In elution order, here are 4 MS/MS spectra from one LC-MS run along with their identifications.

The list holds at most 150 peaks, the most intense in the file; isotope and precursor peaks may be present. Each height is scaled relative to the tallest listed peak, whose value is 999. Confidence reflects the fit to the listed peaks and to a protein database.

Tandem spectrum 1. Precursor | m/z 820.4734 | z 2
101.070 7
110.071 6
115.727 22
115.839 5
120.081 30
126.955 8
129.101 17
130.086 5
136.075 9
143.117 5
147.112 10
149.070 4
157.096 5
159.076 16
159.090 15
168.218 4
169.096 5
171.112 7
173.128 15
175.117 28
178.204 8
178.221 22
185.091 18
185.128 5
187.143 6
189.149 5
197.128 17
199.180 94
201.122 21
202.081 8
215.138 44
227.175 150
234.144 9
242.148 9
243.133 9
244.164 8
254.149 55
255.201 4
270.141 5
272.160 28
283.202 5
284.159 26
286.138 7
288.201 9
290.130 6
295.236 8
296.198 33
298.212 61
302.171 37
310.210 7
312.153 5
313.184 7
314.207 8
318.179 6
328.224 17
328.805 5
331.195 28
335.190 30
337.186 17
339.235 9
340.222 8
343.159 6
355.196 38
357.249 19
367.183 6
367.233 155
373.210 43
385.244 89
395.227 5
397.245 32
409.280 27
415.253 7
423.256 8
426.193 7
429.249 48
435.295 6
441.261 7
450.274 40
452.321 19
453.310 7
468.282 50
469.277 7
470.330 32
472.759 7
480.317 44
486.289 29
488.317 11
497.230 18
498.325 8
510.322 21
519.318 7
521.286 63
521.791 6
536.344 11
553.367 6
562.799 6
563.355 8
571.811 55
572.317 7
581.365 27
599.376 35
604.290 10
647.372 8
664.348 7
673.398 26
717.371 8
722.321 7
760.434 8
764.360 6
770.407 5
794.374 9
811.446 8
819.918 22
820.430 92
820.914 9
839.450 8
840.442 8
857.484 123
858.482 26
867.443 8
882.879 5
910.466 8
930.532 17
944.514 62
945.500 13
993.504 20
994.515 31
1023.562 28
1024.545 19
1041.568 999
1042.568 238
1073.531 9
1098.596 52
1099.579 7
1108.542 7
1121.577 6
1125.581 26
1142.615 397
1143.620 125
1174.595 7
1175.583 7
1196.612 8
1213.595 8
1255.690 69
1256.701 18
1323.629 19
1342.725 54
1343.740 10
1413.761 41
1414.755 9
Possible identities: {"LLASITPSPSGQSIIR": "99%"}
Molecular formula: C72H126N20O23; Intensity explained: 75%; Observed mass: 1638.932 Da
Matched peaks:
1041.568: y(10)
1142.615: y(11)
1042.568: y(10) M+1
367.233: b(4)-H2O
227.175: b(2)
1143.620: y(11) M+1
857.484: y(8)
199.180: a(2)
385.244: b(4)
1255.690: y(12)
521.286: y(10)^2
944.514: y(9)
298.212: b(3)
254.149: internal-LAS-H2O
571.811: y(11)^2
1342.725: y(13)
429.249: y(8)^2
215.138: internal-IT
480.317: b(5)-H2O
373.210: internal-ASIT
1413.761: y(14)
302.171: internal-SIT
599.376: b(6)
296.198: internal-SII-H2O
470.330: a(5)
272.160: internal-LAS
1023.562: y(10)-H2O
175.117: y(1)
581.365: b(6)-H2O
284.159: internal-SIT-H2O
1125.581: y(11)-NH3
673.398: y(6)
858.482: y(8) M+1
201.122: internal-SI
357.249: a(4)
185.091: internal-PS
1256.701: y(12) M+1
197.128: internal-IT-H2O
159.076: internal-AS
173.128: internal-SI-CO
488.317: y(4)
1343.740: y(13) M+1
288.201: y(2)
1414.755: y(14) M+1
760.434: y(7)
498.325: b(5)
314.207: internal-SII
472.759: y(9)^2
101.070: Q immonium
572.317: y(11)^2 M+1
426.193: internal-PSPSG
286.138: internal-TPS
521.791: y(10)^2 M+1
562.799: y(11)-H2O^2
187.143: internal-IT-CO
185.128: internal-LA
157.096: internal-PS-CO

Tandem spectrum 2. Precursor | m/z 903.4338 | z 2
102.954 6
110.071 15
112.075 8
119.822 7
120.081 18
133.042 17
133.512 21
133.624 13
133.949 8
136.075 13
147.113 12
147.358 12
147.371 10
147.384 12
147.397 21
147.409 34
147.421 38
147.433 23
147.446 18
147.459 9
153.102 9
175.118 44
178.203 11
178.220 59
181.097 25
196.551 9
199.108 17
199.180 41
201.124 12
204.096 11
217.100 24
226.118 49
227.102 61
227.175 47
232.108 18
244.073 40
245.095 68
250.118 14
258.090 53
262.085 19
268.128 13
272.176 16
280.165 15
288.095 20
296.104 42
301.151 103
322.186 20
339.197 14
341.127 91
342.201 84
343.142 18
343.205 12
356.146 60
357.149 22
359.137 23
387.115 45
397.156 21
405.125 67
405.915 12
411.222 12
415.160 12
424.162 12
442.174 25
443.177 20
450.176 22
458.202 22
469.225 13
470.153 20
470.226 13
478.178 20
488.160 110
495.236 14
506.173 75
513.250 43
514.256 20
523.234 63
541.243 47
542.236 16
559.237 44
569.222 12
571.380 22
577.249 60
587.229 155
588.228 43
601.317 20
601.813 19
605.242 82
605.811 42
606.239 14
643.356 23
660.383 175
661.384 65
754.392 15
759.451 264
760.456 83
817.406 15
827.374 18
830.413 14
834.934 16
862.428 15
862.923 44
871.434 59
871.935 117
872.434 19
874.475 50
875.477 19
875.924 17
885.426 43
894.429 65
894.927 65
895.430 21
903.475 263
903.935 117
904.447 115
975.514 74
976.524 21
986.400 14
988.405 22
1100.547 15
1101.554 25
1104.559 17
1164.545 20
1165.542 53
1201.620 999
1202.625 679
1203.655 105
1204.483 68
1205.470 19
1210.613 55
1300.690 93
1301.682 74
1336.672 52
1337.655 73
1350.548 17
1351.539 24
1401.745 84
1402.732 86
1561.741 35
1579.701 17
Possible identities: {"M(+15.99)PC(+57.02)TVPETDVPQLFR": "99%"}
Molecular formula: C78H124N20O25S2; Intensity explained: 64%; Observed mass: 1804.853 Da
Matched peaks:
1201.620: y(10)
1202.625: y(10) M+1
759.451: y(6)
660.383: y(5)
587.229: b(5)-H2O
871.935: precursor-CH4SO^2 M+1
488.160: b(4)-H2O
1300.690: y(11)
341.127: b(3)-CH4SO
1402.732: y(12) M+1
1401.745: y(12)
760.456: y(6) M+1
605.242: b(5)
506.173: b(4)
975.514: y(8)
1301.682: y(11) M+1
245.095: b(2)
405.125: b(3)
661.384: y(5) M+1
894.429: precursor-H2O^2
894.927: precursor-H2O^2 M+1
227.102: internal-PE
577.249: a(5)
871.434: precursor-CH4SO^2
258.090: internal-PC(+57.02)
874.475: y(7)
226.118: internal-PQ
541.243: b(5)-CH4SO
387.115: b(3)-H2O
175.118: y(1)
588.228: b(5)-H2O M+1
244.073: internal-C(+57.02)T-H2O
181.097: b(2)-CH4SO
442.174: b(4)-CH4SO
217.100: a(2)
359.137: internal-PC(+57.02)T
643.356: y(5)-NH3
458.202: internal-PC(+57.02)TV
976.524: y(8) M+1
895.430: precursor-H2O^2 M+2
601.317: y(10)^2
478.178: a(4)
322.186: y(2)
443.177: internal-PETD
262.085: internal-C(+57.02)T
872.434: precursor-CH4SO^2 M+2
601.813: y(10)^2 M+1
875.477: y(7) M+1
120.081: F immonium
1104.559: y(9)
133.042: C(cam) immonium
199.108: internal-PE-CO
542.236: internal-PETDV
339.197: internal-PQL
606.239: b(5) M+1
201.124: internal-TV

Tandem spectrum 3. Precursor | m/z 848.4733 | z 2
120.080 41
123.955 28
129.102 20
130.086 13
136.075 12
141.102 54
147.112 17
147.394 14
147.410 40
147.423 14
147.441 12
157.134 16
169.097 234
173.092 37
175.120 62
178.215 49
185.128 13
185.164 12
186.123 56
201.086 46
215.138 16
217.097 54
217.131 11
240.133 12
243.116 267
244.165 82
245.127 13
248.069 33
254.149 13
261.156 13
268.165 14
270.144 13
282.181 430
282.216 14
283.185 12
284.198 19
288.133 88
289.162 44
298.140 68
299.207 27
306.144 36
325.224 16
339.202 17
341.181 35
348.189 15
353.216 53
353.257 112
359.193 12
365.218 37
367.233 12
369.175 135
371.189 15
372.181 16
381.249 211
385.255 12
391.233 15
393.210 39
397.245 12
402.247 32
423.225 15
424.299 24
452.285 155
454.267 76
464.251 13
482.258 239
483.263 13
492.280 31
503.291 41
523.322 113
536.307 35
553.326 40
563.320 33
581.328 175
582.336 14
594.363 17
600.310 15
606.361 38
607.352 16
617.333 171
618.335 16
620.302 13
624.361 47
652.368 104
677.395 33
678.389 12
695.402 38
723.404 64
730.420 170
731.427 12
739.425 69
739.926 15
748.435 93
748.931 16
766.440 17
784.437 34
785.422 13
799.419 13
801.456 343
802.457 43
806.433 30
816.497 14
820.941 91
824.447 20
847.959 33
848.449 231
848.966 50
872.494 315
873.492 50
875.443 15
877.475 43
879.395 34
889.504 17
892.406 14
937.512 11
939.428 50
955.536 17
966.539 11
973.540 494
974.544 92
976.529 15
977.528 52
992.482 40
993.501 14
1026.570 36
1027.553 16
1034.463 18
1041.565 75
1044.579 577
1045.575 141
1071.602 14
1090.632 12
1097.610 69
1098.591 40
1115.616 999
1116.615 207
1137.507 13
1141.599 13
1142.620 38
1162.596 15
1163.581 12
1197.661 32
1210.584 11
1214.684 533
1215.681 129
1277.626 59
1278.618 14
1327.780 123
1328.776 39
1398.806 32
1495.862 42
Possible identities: {"AEPALVAATAALNTLNR": "99%"}
Molecular formula: C73H126N22O24; Intensity explained: 74%; Observed mass: 1694.932 Da
Matched peaks:
1115.616: y(11)
1044.579: y(10)
1214.684: y(12)
973.540: y(9)
282.181: internal-PAL
801.456: y(7)
872.494: y(8)
482.258: b(5)
169.097: internal-PA
381.249: internal-PALV
1116.615: y(11) M+1
581.328: b(6)
617.333: y(5)
730.420: y(6)
452.285: internal-PALVA
1045.575: y(10) M+1
369.175: b(4)
1215.681: y(12) M+1
1327.780: y(13)
523.322: internal-PALVAA
652.368: b(7)
748.435: y(15)^2
974.544: y(9) M+1
454.267: a(5)
739.425: y(15)-H2O^2
1097.610: y(11)-H2O
298.140: b(3)
723.404: b(8)
175.120: y(1)
141.102: internal-PA-CO
873.492: y(8) M+1
201.086: b(2)
289.162: y(2)
877.475: b(10)-H2O
802.457: y(7) M+1
1495.862: y(15)
503.291: y(4)
1098.591: y(11)-NH3
553.326: a(6)
1328.776: y(13) M+1
695.402: a(8)
173.092: a(2)
1026.570: y(10)-H2O
341.181: a(4)
784.437: y(7)-NH3
563.320: b(6)-H2O
402.247: y(3)
1197.661: y(12)-NH3
1398.806: y(14)
806.433: b(9)-H2O
824.447: b(9)
284.198: internal-ALV
955.536: y(9)-H2O
157.134: internal-AL-CO
618.335: y(5) M+1
1027.553: y(10)-NH3
748.931: y(15)^2 M+1
215.138: internal-TL
739.926: y(15)-H2O^2 M+1
600.310: y(5)-NH3
582.336: b(6) M+1
483.263: b(5) M+1
464.251: b(5)-H2O
270.144: a(3)
185.128: internal-AL
731.427: y(6) M+1
283.185: internal-PAL M+1
966.539: b(11)
Probable co-eluting peptide: FSAINGLLC(+57.02)VNFDPK [z=2] - y(1) 147.112, y(2) 244.165, b(3) 306.144, y(3) 359.193, y(5) 620.302, y(7) 879.395, y(8) 992.482, y(10) 1162.596

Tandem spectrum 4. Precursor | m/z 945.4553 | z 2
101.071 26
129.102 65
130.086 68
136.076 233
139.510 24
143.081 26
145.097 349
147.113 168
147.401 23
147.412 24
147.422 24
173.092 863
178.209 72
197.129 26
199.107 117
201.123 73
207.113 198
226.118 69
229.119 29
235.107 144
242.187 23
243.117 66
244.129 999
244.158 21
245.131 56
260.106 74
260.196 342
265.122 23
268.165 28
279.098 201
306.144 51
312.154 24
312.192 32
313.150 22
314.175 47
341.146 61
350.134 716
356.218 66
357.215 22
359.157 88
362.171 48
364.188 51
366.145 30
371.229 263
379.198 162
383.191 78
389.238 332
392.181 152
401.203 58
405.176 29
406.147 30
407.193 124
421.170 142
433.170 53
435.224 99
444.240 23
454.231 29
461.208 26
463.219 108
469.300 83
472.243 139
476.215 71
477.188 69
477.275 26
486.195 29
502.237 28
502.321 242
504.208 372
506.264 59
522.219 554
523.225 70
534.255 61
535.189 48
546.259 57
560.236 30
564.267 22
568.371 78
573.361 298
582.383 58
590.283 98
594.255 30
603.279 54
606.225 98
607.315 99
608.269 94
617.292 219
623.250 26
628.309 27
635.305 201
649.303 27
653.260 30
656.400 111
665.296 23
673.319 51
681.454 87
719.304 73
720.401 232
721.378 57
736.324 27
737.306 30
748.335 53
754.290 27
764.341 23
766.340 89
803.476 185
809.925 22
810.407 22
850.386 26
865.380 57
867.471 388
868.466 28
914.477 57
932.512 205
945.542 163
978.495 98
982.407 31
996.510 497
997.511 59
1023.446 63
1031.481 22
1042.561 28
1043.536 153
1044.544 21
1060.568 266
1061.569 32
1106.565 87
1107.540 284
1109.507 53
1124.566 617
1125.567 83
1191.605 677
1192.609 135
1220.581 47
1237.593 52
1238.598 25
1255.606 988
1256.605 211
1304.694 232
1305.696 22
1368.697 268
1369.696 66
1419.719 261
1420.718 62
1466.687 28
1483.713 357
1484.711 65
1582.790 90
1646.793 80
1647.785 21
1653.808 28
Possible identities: {"TAAYDIMQEFM(+15.99)ALELK": "99%"}
Molecular formula: C84H132N18O27S2; Intensity explained: 81%; Observed mass: 1888.896 Da
Matched peaks:
244.129: b(3)
1255.606: y(10)
173.092: b(2)
350.134: internal-AYD
1191.605: y(10)-CH4SO
1124.566: y(9)
522.219: b(5)
996.510: y(8)
867.471: y(7)
504.208: b(5)-H2O
1483.713: y(12)
145.097: a(2)
260.196: y(2)
389.238: y(3)
573.361: y(5)
1107.540: y(9)-NH3
1368.697: y(11)
1060.568: y(9)-CH4SO
371.229: y(3)-H2O
1419.719: y(12)-CH4SO
502.321: y(4)
136.076: Y immonium
1304.694: y(11)-CH4SO
720.401: y(6)
617.292: b(6)-H2O
1256.605: y(10) M+1
932.512: y(8)-CH4SO
279.098: internal-YD
635.305: b(6)
207.113: internal-AY-CO
803.476: y(7)-CH4SO
147.113: y(1)
379.198: a(4)
392.181: internal-YDI
235.107: internal-AY
421.170: internal-AAYD
1192.609: y(10)-CH4SO M+1
407.193: b(4)
656.400: y(6)-CH4SO
463.219: internal-AYDI
607.315: a(6)
978.495: y(8)-H2O
1582.790: y(13)-CH4SO
766.340: b(7)
1106.565: y(9)-H2O
1125.567: y(9) M+1
1646.793: y(13)
260.106: internal-MQ
201.123: internal-DI-CO
523.225: internal-YDIM
226.118: b(3)-H2O
130.086: y(1)-NH3
356.218: internal-LEL
1369.696: y(11) M+1
129.102: y(1)-H2O
1484.711: y(12) M+1
1023.446: b(9)
1420.718: y(12)-CH4SO M+1
997.511: y(8) M+1
245.131: internal-IM
748.335: b(7)-H2O
1237.593: y(10)-H2O
306.144: internal-AAY
314.175: internal-ALE
1061.569: y(9)-CH4SO M+1
366.145: internal-FM(+15.99)A
405.176: internal-QEF
229.119: internal-DI
502.237: internal-IMQE
868.466: y(7) M+1
1466.687: y(12)-NH3
1653.808: y(14)-CH4SO
628.309: y(10)^2
143.081: internal-AA
101.071: Q immonium
461.208: internal-M(+15.99)ALE
1238.598: y(10)-H2O M+1
242.187: y(2)-H2O
1305.696: y(11)-CH4SO M+1
357.215: internal-LEL M+1
1647.785: y(13) M+1

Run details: Conditions of this sample: run type: standard; material: synthetic tryptic peptide pool. Tandem mass spectra were obtained on Orbitrap Fusion ETD by means of HCD fragmentation. No biological sample was used; the peptides were synthesised.